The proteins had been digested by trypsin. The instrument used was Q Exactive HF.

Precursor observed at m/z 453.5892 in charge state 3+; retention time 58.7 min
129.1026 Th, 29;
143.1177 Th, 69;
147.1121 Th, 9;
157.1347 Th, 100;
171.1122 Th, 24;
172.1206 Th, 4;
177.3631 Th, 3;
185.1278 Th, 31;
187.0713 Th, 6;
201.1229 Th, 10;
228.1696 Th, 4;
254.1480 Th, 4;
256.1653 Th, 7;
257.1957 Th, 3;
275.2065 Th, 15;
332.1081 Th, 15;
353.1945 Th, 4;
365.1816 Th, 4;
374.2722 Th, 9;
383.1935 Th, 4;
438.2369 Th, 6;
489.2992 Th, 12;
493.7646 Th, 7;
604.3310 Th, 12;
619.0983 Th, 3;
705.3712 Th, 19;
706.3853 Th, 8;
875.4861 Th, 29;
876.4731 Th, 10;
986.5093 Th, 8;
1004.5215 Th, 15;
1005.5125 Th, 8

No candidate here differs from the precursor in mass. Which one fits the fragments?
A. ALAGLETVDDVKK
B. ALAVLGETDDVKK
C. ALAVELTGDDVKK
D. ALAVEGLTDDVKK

Candidate D.

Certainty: 0.99
Marked peaks: 129.10 is y1-18; 143.12 is AV-28 internal; 147.11 is y1; 157.13 is a2; 171.11 is AV internal; 185.13 is b2; 187.07 is EG internal; 228.17 is a3; 256.17 is b3; 257.20 is y2-18; 275.21 is y2; 332.11 is TDD internal; 353.19 is y6(2+); 374.27 is y3; 438.24 is y8(2+); 489.30 is y4; 493.76 is y9-18(2+); 604.33 is y5; 705.37 is y6; 875.49 is y8; 986.51 is y9-18; 1004.52 is y9